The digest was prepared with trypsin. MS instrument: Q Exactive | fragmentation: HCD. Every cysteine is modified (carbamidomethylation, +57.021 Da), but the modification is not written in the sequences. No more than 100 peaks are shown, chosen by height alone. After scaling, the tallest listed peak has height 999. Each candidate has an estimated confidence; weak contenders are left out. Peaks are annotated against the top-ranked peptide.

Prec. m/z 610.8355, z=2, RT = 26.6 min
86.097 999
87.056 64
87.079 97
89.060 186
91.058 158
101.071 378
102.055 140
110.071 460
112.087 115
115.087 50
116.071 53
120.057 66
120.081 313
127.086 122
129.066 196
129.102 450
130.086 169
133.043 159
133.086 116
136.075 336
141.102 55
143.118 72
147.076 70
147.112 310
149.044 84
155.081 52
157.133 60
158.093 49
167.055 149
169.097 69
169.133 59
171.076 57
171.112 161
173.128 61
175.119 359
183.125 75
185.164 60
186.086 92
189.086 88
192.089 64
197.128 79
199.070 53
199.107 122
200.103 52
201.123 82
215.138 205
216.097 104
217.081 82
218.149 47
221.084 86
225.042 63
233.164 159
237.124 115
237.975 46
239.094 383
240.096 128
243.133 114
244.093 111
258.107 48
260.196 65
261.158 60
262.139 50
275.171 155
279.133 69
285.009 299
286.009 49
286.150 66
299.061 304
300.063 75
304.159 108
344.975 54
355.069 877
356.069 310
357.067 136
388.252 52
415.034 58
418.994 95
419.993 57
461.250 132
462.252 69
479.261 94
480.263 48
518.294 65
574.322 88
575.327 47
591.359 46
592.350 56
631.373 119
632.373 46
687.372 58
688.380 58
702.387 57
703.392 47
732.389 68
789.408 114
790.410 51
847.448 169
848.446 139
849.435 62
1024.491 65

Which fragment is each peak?
147.112 (y(1)); 262.139 (y(2)); 243.133 (b(2)); 518.294 (b(4)); 129.102 (y(1)-H2O); 130.086 (y(1)-NH3); 102.055 (a(1)); 215.138 (a(2)); 86.097 (imm. L/I); 112.087 (imm. R-NH3); 120.081 (imm. F)

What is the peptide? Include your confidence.
#1 ELKFDGRLDK: 95%

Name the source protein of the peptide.
Protein TASOR (TASOR, Q9UK61), residues 166 to 175.

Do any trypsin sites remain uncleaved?
No cut occurred after K3 and R7, so the count is 2.

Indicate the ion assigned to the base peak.
Ion imm. L/I is the peak at m/z 86.097: the immonium ion of leucine or isoleucine.